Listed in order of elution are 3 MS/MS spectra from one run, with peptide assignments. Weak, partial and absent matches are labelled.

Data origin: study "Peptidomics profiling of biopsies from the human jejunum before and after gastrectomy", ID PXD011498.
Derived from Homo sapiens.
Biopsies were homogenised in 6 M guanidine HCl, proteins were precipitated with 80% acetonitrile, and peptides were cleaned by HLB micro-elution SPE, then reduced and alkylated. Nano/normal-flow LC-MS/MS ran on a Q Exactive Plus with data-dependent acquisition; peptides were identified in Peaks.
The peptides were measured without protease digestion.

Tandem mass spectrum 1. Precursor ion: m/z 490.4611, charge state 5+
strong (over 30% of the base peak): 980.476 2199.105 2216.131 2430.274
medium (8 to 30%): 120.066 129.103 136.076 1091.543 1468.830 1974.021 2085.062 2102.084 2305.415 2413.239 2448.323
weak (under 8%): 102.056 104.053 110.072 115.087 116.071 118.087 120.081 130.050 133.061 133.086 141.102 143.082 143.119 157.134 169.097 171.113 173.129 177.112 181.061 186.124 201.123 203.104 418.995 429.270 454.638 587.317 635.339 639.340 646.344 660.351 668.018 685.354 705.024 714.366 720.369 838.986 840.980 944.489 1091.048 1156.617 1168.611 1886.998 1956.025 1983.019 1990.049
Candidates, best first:
1. (ac)-SRPSSRAIYLHRKEYSQNLT (prob. 0.90)
Modified residues: acetylation on the N-terminus; Order taken from the database: R2-S4, S5-L10, H11-Y15
Peak annotations: 120.066 [y1], 660.351 [y16 3+], 130.050 [b1], 587.317 [b10 2+], 1886.998 [b15], 1974.021 [b16], 2102.084 [b17], 2216.131 [b18], 1156.617 [b10-NH3], 1956.025 [b16-H2O], 2085.062 [b17-NH3], 2199.105 [b18-NH3], 102.056 [a1], 110.072 [immonium H], 136.076 [immonium Y]

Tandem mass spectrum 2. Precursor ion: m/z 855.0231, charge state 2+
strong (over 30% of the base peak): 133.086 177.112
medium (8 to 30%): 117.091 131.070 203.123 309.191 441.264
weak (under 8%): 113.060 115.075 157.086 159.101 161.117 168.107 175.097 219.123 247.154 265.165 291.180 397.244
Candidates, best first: no confident match

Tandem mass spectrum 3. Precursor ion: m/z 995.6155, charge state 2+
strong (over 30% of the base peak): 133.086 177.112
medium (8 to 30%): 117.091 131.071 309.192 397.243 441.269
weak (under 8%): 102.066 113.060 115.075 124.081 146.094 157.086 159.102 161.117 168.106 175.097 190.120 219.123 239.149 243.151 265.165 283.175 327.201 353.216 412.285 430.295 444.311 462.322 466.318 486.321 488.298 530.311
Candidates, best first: not identified